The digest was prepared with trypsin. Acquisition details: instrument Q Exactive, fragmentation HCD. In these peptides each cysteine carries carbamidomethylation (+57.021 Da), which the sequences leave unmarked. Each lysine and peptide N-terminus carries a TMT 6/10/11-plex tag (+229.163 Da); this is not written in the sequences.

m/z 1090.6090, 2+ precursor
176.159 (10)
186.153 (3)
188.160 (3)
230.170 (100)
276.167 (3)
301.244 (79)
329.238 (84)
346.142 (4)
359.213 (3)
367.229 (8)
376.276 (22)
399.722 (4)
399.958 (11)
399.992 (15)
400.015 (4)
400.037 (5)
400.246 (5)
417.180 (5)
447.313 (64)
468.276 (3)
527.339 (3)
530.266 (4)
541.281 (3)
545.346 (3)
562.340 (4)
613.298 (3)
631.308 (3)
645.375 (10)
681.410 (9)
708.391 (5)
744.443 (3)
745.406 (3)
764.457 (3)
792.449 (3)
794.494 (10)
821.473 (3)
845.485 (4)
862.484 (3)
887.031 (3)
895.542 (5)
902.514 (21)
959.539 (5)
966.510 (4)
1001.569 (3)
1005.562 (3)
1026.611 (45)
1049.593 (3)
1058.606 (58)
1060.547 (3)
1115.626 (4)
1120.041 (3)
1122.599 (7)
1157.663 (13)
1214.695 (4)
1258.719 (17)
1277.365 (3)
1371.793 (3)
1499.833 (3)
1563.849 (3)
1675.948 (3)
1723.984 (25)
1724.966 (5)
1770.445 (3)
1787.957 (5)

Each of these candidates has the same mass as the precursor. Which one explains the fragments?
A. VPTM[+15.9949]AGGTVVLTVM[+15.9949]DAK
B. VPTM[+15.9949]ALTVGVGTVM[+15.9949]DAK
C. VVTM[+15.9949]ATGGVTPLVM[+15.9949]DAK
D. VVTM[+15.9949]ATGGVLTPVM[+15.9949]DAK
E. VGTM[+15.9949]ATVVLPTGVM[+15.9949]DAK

The answer is B. Matched fragment ions of the b and y series: 6 for A, 12 for B, 4 for C, 4 for D and 6 for E.

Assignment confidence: confident, 99%
Annotated peaks: 376.276 [y1]; 447.313 [y2]; 562.340 [y3]; 966.510 [y7]; 1122.599 [y9]; 329.238 [b1]; 527.339 [b3]; 745.406 [b5]; 959.539 [b7]; 1058.606 [b8]; 1115.626 [b9]; 1214.695 [b10]; 645.375 [y4-CH4SO]; 744.443 [y5-CH4SO]; 845.485 [y6-CH4SO]; 902.514 [y7-CH4SO]; 1157.663 [y10-CH4SO]; 1258.719 [y11-CH4SO]; 1371.793 [y12-CH4SO]; 681.410 [b5-CH4SO]; 794.494 [b6-CH4SO]; 895.542 [b7-CH4SO]; 301.244 [a1]; 346.142 [int(PTM[+15.9949])]; 417.180 [int(PTM[+15.9949]A)]; 530.266 [int(PTM[+15.9949]AL)]; 631.308 [int(PTM[+15.9949]ALT)]; 230.170 [tag ion]